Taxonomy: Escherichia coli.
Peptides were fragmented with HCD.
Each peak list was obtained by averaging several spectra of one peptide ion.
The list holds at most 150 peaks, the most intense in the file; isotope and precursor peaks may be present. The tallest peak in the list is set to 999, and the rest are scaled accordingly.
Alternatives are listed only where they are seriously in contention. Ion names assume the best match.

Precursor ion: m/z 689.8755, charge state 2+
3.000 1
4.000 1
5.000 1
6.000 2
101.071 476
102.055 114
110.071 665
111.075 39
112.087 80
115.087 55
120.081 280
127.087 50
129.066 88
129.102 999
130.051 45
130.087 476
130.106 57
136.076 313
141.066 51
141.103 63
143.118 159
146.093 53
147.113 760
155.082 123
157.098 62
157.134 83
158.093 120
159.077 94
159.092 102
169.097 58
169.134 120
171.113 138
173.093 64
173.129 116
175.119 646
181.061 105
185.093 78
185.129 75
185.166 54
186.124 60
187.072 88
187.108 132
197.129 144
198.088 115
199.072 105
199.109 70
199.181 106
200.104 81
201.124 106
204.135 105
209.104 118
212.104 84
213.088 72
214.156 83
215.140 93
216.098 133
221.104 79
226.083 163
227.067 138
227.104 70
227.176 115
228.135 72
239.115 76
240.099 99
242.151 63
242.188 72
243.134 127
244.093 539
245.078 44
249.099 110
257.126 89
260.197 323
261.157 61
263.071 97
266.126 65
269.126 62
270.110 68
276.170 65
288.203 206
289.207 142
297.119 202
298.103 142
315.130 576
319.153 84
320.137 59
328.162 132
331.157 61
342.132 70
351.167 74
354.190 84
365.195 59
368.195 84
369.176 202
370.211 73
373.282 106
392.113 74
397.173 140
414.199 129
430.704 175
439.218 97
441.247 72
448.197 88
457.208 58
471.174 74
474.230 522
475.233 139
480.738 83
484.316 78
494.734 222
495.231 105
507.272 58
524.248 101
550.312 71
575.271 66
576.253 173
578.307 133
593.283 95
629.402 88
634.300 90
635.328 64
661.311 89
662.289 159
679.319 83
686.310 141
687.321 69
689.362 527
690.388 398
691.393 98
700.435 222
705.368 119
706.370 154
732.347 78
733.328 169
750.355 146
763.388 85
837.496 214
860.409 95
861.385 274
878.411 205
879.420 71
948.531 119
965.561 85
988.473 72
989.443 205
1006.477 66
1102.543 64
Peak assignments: 147.113 y1 +K, 260.197 y2 +L, 373.282 y3 +L, 629.402 y5 +QQ, 700.435 y6 +A, 837.496 y7 +H, 965.561 y8 +Q, 244.093 b2 +QD, 315.130 b3 +A, 414.199 b4 +V, 679.319 b6 +QH, 750.355 b7 +A, 878.411 b8 +Q, 1006.477 b9 +Q, 129.102 y1-H2O, 130.087 y1-NH3, 242.188 y2-H2O, 484.316 y4-NH3, 948.531 y8-NH3, 226.083 b2-H2O, 227.067 b2-NH3, 297.119 b3-H2O, 298.103 b3-NH3, 397.173 b4-NH3, 524.248 b5-H2O, 661.311 b6-H2O, 662.289 b6-NH3, 331.157 b6-H2O²⁺, 732.347 b7-H2O, 733.328 b7-NH3, 860.409 b8-H2O, 861.385 b8-NH3, 430.704 b8-H2O²⁺, 989.443 b9-NH3, 494.734 b9-H2O²⁺, 101.071 a1, 216.098 a2, 143.118 int(AV-CO), 159.077 int(DA-CO), 171.113 int(AV), 187.072 int(DA), 199.181 int(LL-CO), 200.104 int(AQ), 209.104 int(HA), 214.156 int(QL-CO), 227.176 int(LL), 228.135 int(VQ), 242.151 int(QL), 257.126 int(QQ), 266.126 int(QH), 328.162 int(AQQ), 365.195 int(VQH), 370.211 int(QQL), 441.247 int(AQQL), 110.071 imm. H, 111.075 imm. H M+1, 130.106 y1-H2O M+1, 495.231 b9-H2O²⁺ M+1, 879.420 b8 M+1
Matches:
#1 QDAVQHAQQLLK	almost certain, 99%
Calculated mass: 1377.7365 Da; Cleavages seen: 10 of 11; Organism: Escherichia coli